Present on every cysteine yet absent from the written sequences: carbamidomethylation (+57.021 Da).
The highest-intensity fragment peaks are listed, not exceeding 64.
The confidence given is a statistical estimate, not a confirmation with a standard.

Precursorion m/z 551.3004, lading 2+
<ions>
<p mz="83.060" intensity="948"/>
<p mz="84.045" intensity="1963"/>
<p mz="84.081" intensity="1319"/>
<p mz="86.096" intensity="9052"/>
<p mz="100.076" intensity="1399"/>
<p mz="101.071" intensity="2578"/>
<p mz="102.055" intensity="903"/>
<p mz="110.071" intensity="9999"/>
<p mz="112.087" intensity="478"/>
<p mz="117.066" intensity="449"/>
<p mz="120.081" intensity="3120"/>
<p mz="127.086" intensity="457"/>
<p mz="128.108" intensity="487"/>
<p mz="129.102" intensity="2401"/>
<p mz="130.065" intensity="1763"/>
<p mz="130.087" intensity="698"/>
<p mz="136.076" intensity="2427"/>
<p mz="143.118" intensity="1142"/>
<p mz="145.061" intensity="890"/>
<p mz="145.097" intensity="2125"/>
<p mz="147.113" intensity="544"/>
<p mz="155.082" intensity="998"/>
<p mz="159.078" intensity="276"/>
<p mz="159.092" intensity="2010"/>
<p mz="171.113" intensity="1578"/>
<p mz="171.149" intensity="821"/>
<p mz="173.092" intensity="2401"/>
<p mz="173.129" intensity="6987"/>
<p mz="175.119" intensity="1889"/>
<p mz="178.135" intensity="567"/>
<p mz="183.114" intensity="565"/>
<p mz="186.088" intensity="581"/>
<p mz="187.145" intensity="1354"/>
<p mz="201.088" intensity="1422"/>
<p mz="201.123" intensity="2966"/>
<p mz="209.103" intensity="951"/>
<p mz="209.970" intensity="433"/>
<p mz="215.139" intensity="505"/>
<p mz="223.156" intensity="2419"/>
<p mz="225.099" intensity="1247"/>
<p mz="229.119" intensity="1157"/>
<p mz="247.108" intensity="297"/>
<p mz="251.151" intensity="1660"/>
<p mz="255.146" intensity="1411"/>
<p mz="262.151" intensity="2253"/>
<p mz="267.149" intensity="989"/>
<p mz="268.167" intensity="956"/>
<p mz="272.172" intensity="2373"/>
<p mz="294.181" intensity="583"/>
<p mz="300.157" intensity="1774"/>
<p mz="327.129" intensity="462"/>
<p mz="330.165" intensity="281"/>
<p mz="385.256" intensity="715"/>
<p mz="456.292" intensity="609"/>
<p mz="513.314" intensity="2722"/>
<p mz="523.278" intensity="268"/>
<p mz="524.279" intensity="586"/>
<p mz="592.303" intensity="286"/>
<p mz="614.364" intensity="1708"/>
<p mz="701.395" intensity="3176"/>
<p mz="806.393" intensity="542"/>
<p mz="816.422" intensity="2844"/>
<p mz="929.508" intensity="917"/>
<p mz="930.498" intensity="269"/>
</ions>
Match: ATLDSTGAIPR - secure
PTMs: none; Share of listed intensity explained: 33%; Bond coverage: 9 of 10
Marked peaks:
mz,ion
175.119,y1
272.172,y2
385.256,y3
456.292,y4
513.314,y5
614.364,y6
701.395,y7
816.422,y8
929.508,y9
173.092,b2
255.146,y2-NH3
155.082,b2-H2O
268.167,b3-H2O
145.097,a2
330.165,internal TLD
86.096,immonium L/I
112.087,immonium R-NH3

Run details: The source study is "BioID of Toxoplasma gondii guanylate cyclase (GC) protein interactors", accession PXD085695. In terms of species, the sample is from Toxoplasma gondii RH. Experimental condition: strain: RH; material: tachyzoites (purified from human foreskin fibroblasts); treatment: biotin 160 µM; time: 18 h; medium: D10 medium on human foreskin fibroblasts; extract: streptavidin pull-down of biotinylated proteins, on-bead trypsin digest. Digested with trypsin. Mass spectrometer: Q Exactive.